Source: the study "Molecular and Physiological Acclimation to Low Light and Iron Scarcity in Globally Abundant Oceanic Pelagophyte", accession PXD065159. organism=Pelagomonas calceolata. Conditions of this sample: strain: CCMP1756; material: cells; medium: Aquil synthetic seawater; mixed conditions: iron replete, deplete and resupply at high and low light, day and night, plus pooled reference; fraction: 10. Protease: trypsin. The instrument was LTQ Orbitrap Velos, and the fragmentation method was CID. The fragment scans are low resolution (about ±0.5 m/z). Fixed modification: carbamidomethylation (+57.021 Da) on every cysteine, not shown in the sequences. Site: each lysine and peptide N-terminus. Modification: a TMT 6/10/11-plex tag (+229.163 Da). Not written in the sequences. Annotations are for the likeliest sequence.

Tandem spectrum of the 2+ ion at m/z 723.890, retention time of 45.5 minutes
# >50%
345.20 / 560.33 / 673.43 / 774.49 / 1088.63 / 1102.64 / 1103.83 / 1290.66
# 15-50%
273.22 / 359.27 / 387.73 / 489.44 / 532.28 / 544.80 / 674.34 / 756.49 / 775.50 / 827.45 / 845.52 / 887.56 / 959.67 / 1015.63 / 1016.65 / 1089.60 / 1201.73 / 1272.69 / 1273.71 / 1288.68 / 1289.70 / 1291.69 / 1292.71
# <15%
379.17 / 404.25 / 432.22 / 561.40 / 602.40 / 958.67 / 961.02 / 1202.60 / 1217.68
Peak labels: 359.27: y3 +IAR, 602.40: y5 +NE, 774.49: y7 +TA, 387.73: y7++, 887.56: y8 +L, 958.67: y9 +A, 1015.63: y10 +G, 1102.64: y11 +S, 345.20: b1 +D, 432.22: b2 +S, 489.44: b3 +G, 560.33: b4 +A, 845.52: b7 +LTA, 959.67: b8 +N, 1088.63: b9 +E, 1201.73: b10 +I, 1272.69: b11 +A, 827.45: b7-H2O, 404.25: a2, 532.28: a4, 673.43: y6 or b5, 756.49: b6-H2O or y7-H2O, 561.40: b4 iso1, 775.50: y7 iso1, 1016.65: y10 iso1, 1089.60: b9 iso1, 1103.83: y11 iso1, 1202.60: b10 iso1, 1273.71: b11 iso1
Peptide matches:
1. DSGALTANEIAR: 99%
PTMs: only the fixed ones
Elemental formula: C57[13C]4H104N17[15N]O22
Explained intensity: 73%
Backbone bonds with an ion: 10 of 11
Source protein: Uncharacterized protein (PECAL_1P20170, A0A8J2S8X9)
Protein's organism: Pelagomonas calceolata
Order not shown by the fragments: T6-A7